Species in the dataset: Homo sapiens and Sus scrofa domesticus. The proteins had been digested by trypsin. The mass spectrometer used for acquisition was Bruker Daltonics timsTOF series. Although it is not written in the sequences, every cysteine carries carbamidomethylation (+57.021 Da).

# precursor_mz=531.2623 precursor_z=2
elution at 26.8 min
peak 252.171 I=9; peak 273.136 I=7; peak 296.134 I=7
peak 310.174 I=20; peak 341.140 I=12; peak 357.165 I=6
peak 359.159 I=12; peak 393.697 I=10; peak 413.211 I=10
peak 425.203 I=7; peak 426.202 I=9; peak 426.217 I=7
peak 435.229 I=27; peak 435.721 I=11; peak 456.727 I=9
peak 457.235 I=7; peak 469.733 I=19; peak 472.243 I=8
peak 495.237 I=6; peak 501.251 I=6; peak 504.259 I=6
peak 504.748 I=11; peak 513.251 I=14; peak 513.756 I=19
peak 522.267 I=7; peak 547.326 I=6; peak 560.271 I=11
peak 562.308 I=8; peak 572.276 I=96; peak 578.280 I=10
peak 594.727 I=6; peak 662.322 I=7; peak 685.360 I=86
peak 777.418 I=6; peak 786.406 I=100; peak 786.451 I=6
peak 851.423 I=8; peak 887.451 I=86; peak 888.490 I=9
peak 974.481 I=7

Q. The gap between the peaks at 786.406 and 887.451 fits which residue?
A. A residue mass of 101.048, that of threonine (T), matches the observed gap of 101.045.

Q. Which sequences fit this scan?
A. SSTTIFDYK (firm)

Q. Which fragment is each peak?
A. 310.17 is y2 | 425.20 is y3 | 572.28 is y4 | 685.36 is y5 | 786.41 is y6 | 887.45 is y7 | 974.48 is y8 | 435.23 is y7-18^2 | 435.72 is y7-17^2 | 359.16 is b4-18 | 472.24 is b5-18